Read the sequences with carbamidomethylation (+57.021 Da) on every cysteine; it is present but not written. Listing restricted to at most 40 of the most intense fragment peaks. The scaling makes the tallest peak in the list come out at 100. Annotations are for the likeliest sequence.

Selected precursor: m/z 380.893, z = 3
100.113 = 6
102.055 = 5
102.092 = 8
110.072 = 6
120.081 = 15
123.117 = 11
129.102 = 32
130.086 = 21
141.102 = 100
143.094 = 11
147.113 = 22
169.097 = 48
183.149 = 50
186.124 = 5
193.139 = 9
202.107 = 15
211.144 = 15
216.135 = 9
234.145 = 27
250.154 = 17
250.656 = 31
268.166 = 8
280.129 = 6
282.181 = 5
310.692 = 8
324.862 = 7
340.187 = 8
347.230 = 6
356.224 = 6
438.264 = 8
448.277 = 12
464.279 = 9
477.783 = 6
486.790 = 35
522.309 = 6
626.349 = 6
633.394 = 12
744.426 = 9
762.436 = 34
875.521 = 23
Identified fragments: y1 147.113; y2 234.145; y3 347.230; y8 875.521; y8^2 438.264; y9^2 486.790; y9^3 324.862; y10^2 522.309; b2 169.097; y1-18 129.102; y1-17 130.086; y2-18 216.135; y9-18^2 477.783; a2 141.102; internal PQLTVS 626.349
Candidates, best first:
1. PAPQLTVSLSK - highly likely, 95%
Mods: none
Chemical formula: C51H89N13O16
Theoretical neutral mass: 1139.6550 Da
Bond coverage: 6 of 10
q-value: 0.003
Neutral mass: 1139.657 Da
Residues whose order the peaks leave open: Q4-S8

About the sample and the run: Digested with trypsin. Measured on Q Exactive HF-X.